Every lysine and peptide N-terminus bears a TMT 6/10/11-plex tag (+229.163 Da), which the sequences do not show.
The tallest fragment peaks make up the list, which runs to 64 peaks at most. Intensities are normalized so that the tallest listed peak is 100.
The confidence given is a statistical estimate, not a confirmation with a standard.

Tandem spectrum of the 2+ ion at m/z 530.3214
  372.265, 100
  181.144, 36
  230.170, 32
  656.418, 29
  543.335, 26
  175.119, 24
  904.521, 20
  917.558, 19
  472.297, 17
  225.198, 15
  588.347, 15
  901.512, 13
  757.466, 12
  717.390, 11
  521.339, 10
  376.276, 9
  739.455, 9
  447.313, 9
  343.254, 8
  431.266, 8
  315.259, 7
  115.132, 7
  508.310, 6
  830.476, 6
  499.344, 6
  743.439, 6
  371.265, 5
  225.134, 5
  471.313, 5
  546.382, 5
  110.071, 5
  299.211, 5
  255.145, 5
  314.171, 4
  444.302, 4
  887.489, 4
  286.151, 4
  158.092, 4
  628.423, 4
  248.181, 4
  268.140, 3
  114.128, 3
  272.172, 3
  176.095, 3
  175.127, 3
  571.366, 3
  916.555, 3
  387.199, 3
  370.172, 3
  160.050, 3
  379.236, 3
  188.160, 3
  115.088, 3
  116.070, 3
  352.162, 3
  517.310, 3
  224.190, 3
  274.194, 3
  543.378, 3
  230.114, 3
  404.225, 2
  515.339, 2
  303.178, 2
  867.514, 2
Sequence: LEALTQR 99%
Elemental formula: C43[13C]4H83N12[15N]O14
Calculated mass: 1058.6287 Da
Precursor mass error: -0.4 ppm
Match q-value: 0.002
Neutral mass: 1058.628 Da
Residues whose order the peaks leave open: none
Explained peaks:
  372.265, 100 "?"
  181.144, 36 "?"
  230.170, 32 "intact tag"
  656.418, 29 "b4"
  543.335, 26 "b3"
  175.119, 24 "y1"
  904.521, 20 "?"
  917.558, 19 "?"
  472.297, 17 "b2"
  225.198, 15 "?"
  588.347, 15 "y5"
  901.512, 13 "?"
  757.466, 12 "b5"
  717.390, 11 "y6"
  521.339, 10 "?"
  376.276, 9 "?"
  739.455, 9 "b5-H2O"
  447.313, 9 "?"
  343.254, 8 "b1"
  431.266, 8 "?"
  315.259, 7 "a1"
  115.132, 7 "?"
  508.310, 6 "?"
  830.476, 6 "?"
  499.344, 6 "?"
  743.439, 6 "?"
  371.265, 5 "?"
  225.134, 5 "?"
  471.313, 5 "?"
  546.382, 5 "?"
  110.071, 5 "?"
  299.211, 5 "?"
  255.145, 5 "?"
  314.171, 4 "internal-EAL"
  444.302, 4 "a2"
  887.489, 4 "?"
  286.151, 4 "y2-NH3"
  158.092, 4 "y1-NH3"
  628.423, 4 "a4"
  248.181, 4 "?"
  268.140, 3 "?"
  114.128, 3 "?"
  272.172, 3 "?"
  176.095, 3 "?"
  175.127, 3 "?"
  571.366, 3 "?"
  916.555, 3 "?"
  387.199, 3 "y3-NH3"
  370.172, 3 "?"
  160.050, 3 "?"
  379.236, 3 "?"
  188.160, 3 "?"
  115.088, 3 "?"
  116.070, 3 "?"
  352.162, 3 "?"
  517.310, 3 "y4"
  224.190, 3 "?"
  274.194, 3 "?"
  543.378, 3 "?"
  230.114, 3 "?"
  404.225, 2 "y3"
  515.339, 2 "a3"
  303.178, 2 "y2"
  867.514, 2 "b6-H2O"

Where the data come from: Derived from Canis lupus familiaris. Recorded for this sample: strain: MDCK-II. Protein cleavage by trypsin. Note that the instrument was Orbitrap Fusion Lumos.